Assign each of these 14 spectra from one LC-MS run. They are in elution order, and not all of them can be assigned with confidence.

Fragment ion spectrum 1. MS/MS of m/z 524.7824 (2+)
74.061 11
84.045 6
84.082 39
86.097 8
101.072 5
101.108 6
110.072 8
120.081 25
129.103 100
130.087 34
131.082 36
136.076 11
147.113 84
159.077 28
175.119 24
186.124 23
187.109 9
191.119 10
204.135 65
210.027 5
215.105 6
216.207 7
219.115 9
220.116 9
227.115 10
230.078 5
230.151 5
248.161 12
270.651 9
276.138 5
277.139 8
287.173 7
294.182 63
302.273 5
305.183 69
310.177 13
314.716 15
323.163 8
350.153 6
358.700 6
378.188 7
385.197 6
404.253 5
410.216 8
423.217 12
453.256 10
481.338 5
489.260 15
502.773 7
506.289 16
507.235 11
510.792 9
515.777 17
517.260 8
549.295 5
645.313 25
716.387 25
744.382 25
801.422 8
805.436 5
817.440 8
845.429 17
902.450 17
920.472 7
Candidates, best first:
  SRVC[Propionamide]QVTGK (leaning, 75%)
  none of these (doubtful, 25%)
Observed mass: 1047.550 Da
Assigned peaks: 129.103 -> y1-H2O; 147.113 -> y1; 305.183 -> y3; 204.135 -> y2; 84.082 -> Imm-K-NH3; 130.087 -> y1-NH3; 645.313 -> b5; 744.382 -> b6; 716.387 -> a6; 186.124 -> y2-H2O; 515.777 -> precursor-H2O^2+; 845.429 -> b7; 902.450 -> b8; 489.260 -> a4; 423.217 -> b7^2+; 74.061 -> Imm-T; 227.115 -> b2-NH3; 187.109 -> y2-NH3; 517.260 -> b4; 817.440 -> a7; 323.163 -> b5^2+; 287.173 -> y3-H2O; 101.108 -> Imm-K; 84.045 -> Imm-Q-NH3; 101.072 -> Imm-Q; 805.436 -> y7; 404.253 -> y4

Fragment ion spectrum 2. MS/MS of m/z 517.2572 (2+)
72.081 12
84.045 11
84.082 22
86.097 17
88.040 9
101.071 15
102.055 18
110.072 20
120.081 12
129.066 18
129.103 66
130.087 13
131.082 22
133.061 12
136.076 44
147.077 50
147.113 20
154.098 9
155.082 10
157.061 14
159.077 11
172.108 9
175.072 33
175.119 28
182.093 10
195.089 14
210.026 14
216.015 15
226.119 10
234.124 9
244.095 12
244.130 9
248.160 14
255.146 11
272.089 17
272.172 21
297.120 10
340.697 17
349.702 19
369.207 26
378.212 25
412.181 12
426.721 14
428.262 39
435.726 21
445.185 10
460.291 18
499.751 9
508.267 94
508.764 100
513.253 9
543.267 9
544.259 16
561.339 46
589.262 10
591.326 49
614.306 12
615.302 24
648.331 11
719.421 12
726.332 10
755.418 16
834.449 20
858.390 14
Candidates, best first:
  YDGHTALTR (confident, 99%)
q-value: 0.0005
Observed mass: 1032.500 Da
Specificity: one end was not made by the enzyme
Assigned peaks: 561.339 -> y5; 136.076 -> Imm-Y; 175.119 -> y1; 369.207 -> y7-H2O^2+; 378.212 -> y7^2+; 435.726 -> y8^2+; 110.072 -> Imm-H; 349.702 -> y6^2+; 460.291 -> y4; 86.097 -> Imm-L/I; 340.697 -> y6-H2O^2+; 755.418 -> y7; 426.721 -> y8-H2O^2+; 88.040 -> Imm-D

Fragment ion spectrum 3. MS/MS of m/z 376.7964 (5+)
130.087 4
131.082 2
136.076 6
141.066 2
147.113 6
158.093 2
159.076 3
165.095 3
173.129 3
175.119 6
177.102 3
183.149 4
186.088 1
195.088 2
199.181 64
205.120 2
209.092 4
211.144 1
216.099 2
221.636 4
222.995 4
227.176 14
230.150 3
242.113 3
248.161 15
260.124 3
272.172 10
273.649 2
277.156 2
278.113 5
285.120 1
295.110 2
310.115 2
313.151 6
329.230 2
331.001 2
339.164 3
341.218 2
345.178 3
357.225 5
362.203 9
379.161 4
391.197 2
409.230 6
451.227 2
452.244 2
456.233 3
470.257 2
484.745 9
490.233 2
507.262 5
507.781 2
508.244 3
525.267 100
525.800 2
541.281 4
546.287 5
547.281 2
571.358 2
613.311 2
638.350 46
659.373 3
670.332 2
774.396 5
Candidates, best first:
  SATPIANGSLGHDIHHPR (confident, 99%)
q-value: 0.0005
Observed mass: 1878.946 Da
Specificity: one end was not made by the enzyme
Assigned peaks: 272.172 -> y2; 484.745 -> y8^2+; 175.119 -> y1; 409.230 -> y3; 774.396 -> y6; 546.287 -> y4; 541.281 -> y9^2+; 659.373 -> y5; 242.113 -> b3-H2O; 339.164 -> b4-H2O; 159.076 -> b2; 456.233 -> y7^2+; 260.124 -> b3; 131.082 -> a2; 470.257 -> b5; 205.120 -> y3^2+; 613.311 -> y11^2+; 670.332 -> y12^2+; 158.093 -> y1-NH3; 452.244 -> b5-H2O; 141.066 -> b2-H2O; 273.649 -> y4^2+

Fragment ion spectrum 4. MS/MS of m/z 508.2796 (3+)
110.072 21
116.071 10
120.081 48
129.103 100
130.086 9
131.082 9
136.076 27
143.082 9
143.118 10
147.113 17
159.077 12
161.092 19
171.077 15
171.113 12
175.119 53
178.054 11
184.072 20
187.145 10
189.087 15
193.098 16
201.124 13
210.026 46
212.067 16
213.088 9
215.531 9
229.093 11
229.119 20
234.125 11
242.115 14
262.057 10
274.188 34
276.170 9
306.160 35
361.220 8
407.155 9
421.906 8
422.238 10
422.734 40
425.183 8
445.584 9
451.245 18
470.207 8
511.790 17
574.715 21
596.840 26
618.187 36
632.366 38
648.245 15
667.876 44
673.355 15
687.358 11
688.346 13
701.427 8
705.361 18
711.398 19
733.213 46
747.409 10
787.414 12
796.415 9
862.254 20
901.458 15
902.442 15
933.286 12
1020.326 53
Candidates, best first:
  TSAAGIHFAAPPARR (fairly confident, 90%)
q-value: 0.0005
Observed mass: 1521.817 Da
Specificity: one end was not made by the enzyme
Assigned peaks: 175.119 -> y1; 120.081 -> Imm-F; 667.876 -> y13^2+; 632.366 -> y12^2+; 596.840 -> y11^2+; 110.072 -> Imm-H; 711.398 -> y14^2+; 161.092 -> a2; 511.790 -> y9^2+; 171.077 -> b2-H2O; 189.087 -> b2; 242.115 -> b3-H2O; 422.238 -> y12^3+ iso1; 445.584 -> y13^3+; 421.906 -> y12^3+

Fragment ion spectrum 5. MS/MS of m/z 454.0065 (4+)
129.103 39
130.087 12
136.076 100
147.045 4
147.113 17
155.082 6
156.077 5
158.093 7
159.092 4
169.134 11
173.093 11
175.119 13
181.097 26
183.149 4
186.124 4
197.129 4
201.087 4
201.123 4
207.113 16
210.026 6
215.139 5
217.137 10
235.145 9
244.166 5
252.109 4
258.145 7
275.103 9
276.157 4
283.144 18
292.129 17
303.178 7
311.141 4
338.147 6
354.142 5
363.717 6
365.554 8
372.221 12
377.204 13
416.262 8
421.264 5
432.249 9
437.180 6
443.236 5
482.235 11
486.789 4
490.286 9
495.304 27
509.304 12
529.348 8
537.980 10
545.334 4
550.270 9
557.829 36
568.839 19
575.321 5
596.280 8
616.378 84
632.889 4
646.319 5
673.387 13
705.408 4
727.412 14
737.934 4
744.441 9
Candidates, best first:
  AEHYDVIRKPIITEK isolated at M+1 (fairly confident, 85%)
  none of these (doubtful, 15%)
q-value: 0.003
Observed mass: 1811.997 Da (M+1 peak)
Assigned peaks: 136.076 -> Imm-Y; 129.103 -> y1-H2O; 147.113 -> y1; 377.204 -> y3; 130.087 -> y1-NH3; 173.093 -> a2; 537.980 -> y13^3+; 490.286 -> y4; 258.145 -> y2-H2O; 338.147 -> b3; 201.087 -> b2; 737.934 -> y12^2+; 276.157 -> y2

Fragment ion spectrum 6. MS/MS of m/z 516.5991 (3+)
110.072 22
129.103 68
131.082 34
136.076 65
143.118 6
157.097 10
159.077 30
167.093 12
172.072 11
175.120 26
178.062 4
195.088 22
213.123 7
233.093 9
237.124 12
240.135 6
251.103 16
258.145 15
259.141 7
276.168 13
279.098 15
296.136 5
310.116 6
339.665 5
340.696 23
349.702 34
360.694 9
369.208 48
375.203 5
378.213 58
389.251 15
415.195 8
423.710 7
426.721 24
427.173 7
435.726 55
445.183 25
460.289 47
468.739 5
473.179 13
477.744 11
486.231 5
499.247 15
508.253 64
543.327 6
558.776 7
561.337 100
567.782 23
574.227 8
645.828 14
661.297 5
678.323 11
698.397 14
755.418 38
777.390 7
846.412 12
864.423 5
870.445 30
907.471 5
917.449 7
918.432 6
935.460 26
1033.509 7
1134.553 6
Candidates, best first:
  SAVGVTYDGHTALTR (confident, 99%)
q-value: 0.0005
Observed mass: 1546.775 Da
Specificity: one end was not made by the enzyme
Assigned peaks: 561.337 -> y5; 129.103 -> VG-CO internal; 136.076 -> Imm-Y; 508.253 -> y9-H2O^2+; 378.213 -> y7^2+; 435.726 -> y8^2+; 369.208 -> y7-H2O^2+; 460.289 -> y4; 755.418 -> y7; 349.702 -> y6^2+; 131.082 -> a2; 159.077 -> b2; 870.445 -> y8; 175.120 -> y1; 426.721 -> y8-H2O^2+; 567.782 -> y10^2+; 340.696 -> y6-H2O^2+; 195.088 -> GH internal; 110.072 -> Imm-H; 251.103 -> YD-CO internal; 258.145 -> b3; 279.098 -> YD internal; 389.251 -> y3; 698.397 -> y6; 645.828 -> y12^2+; 276.168 -> y2; 473.179 -> YDGH internal; 167.093 -> GH-CO internal; 157.097 -> VG internal; 1033.509 -> y9; 259.141 -> y2-NH3; 558.776 -> y10-H2O^2+; 543.327 -> y5-H2O; 240.135 -> b3-H2O; 1134.553 -> y10; 310.116 -> DGH internal; 296.136 -> GHT internal

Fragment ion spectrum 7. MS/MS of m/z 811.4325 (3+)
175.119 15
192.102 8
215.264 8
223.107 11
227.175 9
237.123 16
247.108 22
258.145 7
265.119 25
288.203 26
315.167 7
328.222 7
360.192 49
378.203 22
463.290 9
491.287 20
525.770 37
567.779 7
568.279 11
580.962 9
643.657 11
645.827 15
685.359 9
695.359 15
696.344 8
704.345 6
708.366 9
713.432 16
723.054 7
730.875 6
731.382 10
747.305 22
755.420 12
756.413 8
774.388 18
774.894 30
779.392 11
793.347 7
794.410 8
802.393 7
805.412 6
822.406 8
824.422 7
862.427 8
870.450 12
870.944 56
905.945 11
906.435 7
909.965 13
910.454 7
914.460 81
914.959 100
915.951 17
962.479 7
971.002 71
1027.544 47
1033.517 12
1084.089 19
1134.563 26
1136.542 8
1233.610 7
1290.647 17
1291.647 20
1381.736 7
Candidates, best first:
  YTILISPHVNKDARDQYEIR isolated at M+1 (confident, 99%)
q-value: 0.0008
Observed mass: 2431.276 Da (M+1 peak)
Assigned peaks: 914.959 -> y15^2+ iso1; 914.460 -> y15^2+; 971.002 -> y16^2+; 870.944 -> y14^2+; 360.192 -> b3-H2O; 1027.544 -> y17^2+; 525.770 -> y8^2+; 288.203 -> y2; 265.119 -> b2; 247.108 -> b2-H2O; 378.203 -> b3; 491.287 -> b4; 1084.089 -> y18^2+; 237.123 -> a2; 175.119 -> y1; 905.945 -> y15-NH3^2+; 708.366 -> y5; 227.175 -> IL internal; 463.290 -> a4; 862.427 -> y14-NH3^2+; 315.167 -> KDA internal; 328.222 -> TIL internal; 1381.736 -> b12; 723.054 -> y18^3+

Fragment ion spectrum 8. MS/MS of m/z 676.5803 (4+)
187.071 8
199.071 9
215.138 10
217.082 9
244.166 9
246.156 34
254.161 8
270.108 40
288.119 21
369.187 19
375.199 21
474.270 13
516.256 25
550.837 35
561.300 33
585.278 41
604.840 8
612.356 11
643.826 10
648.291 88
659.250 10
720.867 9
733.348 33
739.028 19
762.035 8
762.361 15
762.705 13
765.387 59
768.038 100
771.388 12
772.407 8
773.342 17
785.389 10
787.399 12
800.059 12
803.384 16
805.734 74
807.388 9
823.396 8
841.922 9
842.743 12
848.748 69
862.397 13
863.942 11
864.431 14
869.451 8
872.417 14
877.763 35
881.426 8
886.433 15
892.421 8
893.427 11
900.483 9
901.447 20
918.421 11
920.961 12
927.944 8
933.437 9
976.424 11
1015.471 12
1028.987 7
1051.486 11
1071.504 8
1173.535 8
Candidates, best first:
  ASEISADRVEDARNVLNEGDSVEAR isolated at M+1 (confident, 99%)
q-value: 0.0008
Observed mass: 2702.292 Da (M+1 peak)
Assigned peaks: 768.038 -> y21^3+; 805.734 -> y22^3+; 848.748 -> y23^3+; 765.387 -> y14^2+; 270.108 -> b3-H2O; 877.763 -> y24^3+; 246.156 -> y2; 561.300 -> y5; 733.348 -> y7; 288.119 -> b3; 375.199 -> y3; 739.028 -> y20^3+; 862.397 -> y8; 474.270 -> y4; 920.961 -> b17^2+; 976.424 -> y9; 863.942 -> b16^2+; 217.082 -> SE internal; 720.867 -> y13-H2O^2+; 199.071 -> SE-H2O internal; 187.071 -> AD internal; 1071.504 -> b20^2+; 1173.535 -> b11; 927.944 -> y17-H2O^2+

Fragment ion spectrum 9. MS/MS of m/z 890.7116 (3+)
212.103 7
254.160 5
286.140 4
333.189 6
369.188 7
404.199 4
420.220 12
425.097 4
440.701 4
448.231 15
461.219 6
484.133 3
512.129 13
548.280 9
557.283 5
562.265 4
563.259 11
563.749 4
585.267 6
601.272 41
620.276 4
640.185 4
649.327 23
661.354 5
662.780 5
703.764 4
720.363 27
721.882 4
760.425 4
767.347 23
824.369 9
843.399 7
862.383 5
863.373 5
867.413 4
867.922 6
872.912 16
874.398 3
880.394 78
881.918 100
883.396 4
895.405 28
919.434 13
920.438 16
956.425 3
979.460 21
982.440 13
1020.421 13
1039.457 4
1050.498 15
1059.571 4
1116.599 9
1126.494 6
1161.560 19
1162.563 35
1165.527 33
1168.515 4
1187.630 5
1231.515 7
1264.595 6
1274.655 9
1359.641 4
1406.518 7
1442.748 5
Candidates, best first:
  AGYRDGFGASGSC[Trioxidation]EVDAVC[Carbamidomethyl]ATQSGTR (fairly confident, 90%)
Observed mass: 2669.113 Da
Assigned peaks: 880.394 -> y8; 1165.527 -> y11; 895.405 -> b9; 720.363 -> y7; 649.327 -> y6; 767.347 -> b7; 979.460 -> y9; 1050.498 -> y10; 448.231 -> b4; 982.440 -> b10; 420.220 -> y4; 563.259 -> b5; 824.369 -> b8; 548.280 -> y5; 1406.518 -> b14; 1264.595 -> y12; 333.189 -> y3; 1126.494 -> b12; 862.383 -> y8-H2O; 863.373 -> y8-NH3; 620.276 -> b6; 867.413 -> a9; 440.701 -> y8^2+; 1039.457 -> b11; 286.140 -> VDA internal; 703.764 -> b14^2+; 563.749 -> b12^2+; 425.097 -> GSC[Trioxidation]E internal

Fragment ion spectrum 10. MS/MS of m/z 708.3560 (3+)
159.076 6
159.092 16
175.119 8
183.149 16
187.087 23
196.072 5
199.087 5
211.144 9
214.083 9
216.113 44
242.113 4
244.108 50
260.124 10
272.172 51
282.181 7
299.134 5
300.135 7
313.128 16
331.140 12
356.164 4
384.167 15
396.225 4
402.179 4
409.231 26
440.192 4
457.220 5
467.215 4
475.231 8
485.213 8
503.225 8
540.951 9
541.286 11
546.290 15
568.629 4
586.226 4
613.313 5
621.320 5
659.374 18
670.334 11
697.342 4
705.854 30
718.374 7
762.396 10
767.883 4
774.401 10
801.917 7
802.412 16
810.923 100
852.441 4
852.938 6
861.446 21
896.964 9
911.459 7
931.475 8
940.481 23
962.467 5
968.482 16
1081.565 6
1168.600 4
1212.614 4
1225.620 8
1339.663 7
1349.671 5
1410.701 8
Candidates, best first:
  GWSATPIANGSLGHDIHHPR (confident, 99%)
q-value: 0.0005
Observed mass: 2122.046 Da
Specificity: one end was not made by the enzyme
Assigned peaks: 810.923 -> y15^2+; 272.172 -> y2; 244.108 -> b2; 216.113 -> a2; 705.854 -> y13^2+; 409.231 -> y3; 940.481 -> y18^2+; 861.446 -> y16^2+; 659.374 -> y5; 183.149 -> PI-CO internal; 968.482 -> y8; 802.412 -> y15-NH3^2+; 159.092 -> Imm-W; 313.128 -> b3-H2O; 546.290 -> y4; 384.167 -> b4-H2O; 331.140 -> b3; 670.334 -> y12^2+; 541.286 -> y9^2+; 774.401 -> y6; 762.396 -> y14^2+; 260.124 -> SAT internal; 211.144 -> PI internal; 896.964 -> y17^2+; 503.225 -> b5; 475.231 -> a5; 1225.620 -> y11; 1410.701 -> y13; 931.475 -> y18-H2O^2+; 175.119 -> y1; 485.213 -> b5-H2O; 1339.663 -> y12; 801.917 -> y15-H2O^2+; 911.459 -> y7; 282.181 -> PIA internal; 159.076 -> SA internal; 852.938 -> y16-NH3^2+; 1081.565 -> y9; 613.313 -> y11^2+; 1349.671 -> b14; 697.342 -> y13-NH3^2+; 242.113 -> SAT-H2O internal; 852.441 -> y16-H2O^2+; 1168.600 -> y10; 396.225 -> PIAN internal; 402.179 -> b4

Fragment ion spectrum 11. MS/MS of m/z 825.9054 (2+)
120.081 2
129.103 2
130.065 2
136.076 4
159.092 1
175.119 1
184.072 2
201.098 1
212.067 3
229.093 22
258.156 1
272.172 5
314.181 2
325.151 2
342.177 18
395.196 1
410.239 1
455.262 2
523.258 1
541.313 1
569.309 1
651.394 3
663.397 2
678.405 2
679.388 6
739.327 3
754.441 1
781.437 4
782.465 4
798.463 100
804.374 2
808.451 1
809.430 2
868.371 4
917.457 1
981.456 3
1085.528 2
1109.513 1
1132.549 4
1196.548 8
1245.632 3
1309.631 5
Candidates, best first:
  NNIISQLEAEQM[Dioxidation]TK (fairly confident, 85%)
  none of these (doubtful, 15%)
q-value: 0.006
Observed mass: 1649.796 Da
Assigned peaks: 229.093 -> b2; 342.177 -> b3; 1196.548 -> y10; 1309.631 -> y11; 868.371 -> y7; 212.067 -> b2-NH3; 981.456 -> y8; 739.327 -> y6; 314.181 -> a3; 325.151 -> b3-NH3; 455.262 -> b4; 129.103 -> y1-H2O; 1109.513 -> y9; 201.098 -> a2

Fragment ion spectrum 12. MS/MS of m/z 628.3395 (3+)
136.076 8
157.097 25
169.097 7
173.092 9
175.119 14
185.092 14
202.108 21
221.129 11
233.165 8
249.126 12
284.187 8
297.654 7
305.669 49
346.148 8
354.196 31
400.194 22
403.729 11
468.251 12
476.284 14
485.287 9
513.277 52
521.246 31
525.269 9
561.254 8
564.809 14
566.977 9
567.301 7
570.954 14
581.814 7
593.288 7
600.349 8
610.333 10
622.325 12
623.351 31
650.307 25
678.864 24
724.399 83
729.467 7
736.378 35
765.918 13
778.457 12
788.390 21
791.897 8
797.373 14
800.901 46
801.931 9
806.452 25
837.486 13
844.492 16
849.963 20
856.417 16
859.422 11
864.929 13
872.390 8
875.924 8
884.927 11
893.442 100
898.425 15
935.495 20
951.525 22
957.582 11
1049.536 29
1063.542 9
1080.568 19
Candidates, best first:
  PSPATTFSHLDATVVLAR (leaning, 80%)
  none of these (doubtful, 20%)
Observed mass: 1881.997 Da
Assigned peaks: 157.097 -> a2; 849.963 -> y16^2+; 844.492 -> y8; 175.119 -> y1; 185.092 -> b2; 765.918 -> y14^2+; 957.582 -> y9; 566.977 -> y16^3+; 729.467 -> y7

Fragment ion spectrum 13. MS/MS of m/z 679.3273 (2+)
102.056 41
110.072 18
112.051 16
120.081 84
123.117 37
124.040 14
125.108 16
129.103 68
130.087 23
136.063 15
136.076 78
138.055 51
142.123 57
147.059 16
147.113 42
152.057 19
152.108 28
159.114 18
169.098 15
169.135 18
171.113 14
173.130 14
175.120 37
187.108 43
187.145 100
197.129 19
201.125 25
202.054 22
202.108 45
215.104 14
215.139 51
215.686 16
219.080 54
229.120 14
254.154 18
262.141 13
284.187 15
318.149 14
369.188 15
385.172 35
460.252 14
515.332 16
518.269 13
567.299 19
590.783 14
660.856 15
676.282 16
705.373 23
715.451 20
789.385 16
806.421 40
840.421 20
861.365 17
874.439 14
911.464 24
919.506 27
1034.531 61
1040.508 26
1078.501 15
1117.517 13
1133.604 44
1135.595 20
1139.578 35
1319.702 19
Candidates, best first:
  SMVEAFFEEIR (tentative, 60%)
  AM[Oxidation]VEAFFEEIR (doubtful, 15%)
  none of these (doubtful, 25%)
Observed mass: 1356.640 Da
Assigned peaks (best match): 120.081 -> Imm-F; 219.080 -> b2; 102.056 -> Imm-E; 175.120 -> y1; 1139.578 -> y9; 1040.508 -> y8; 911.464 -> y7; 840.421 -> y6; 318.149 -> b3

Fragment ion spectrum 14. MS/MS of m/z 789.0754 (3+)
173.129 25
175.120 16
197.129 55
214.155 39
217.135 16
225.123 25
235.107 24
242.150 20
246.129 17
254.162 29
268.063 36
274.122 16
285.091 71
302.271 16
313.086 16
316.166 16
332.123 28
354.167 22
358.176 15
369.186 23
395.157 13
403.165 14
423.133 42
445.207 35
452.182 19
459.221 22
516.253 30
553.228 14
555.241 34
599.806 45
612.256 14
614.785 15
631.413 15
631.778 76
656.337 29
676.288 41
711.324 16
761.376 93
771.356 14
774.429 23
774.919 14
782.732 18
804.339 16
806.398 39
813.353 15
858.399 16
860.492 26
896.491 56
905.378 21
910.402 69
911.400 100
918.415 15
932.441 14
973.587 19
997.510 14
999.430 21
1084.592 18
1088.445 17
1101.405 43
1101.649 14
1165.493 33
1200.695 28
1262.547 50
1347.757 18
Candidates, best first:
  QLESDPFAEFVQLNDKGSIVK isolated at M+1 (fairly confident, 90%)
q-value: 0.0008
Observed mass: 2364.204 Da (M+1 peak)
Assigned peaks: 896.491 -> y16^2+; 214.155 -> a2; 445.207 -> PFAE internal; 555.241 -> b5-H2O; 1200.695 -> y11; 860.492 -> y8; 225.123 -> b2-NH3; 774.429 -> y14^2+; 354.167 -> b3-NH3; 999.430 -> b9-H2O; 242.150 -> b2; 973.587 -> y9; 782.732 -> precursor-H2O^3+; 1084.592 -> y10-NH3; 1347.757 -> y12; 316.166 -> PFA internal; 631.413 -> y6; 997.510 -> y18^2+

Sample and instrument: The enzyme used for digestion was trypsin. Instrument and fragmentation method: Q Exactive HF-X, HCD.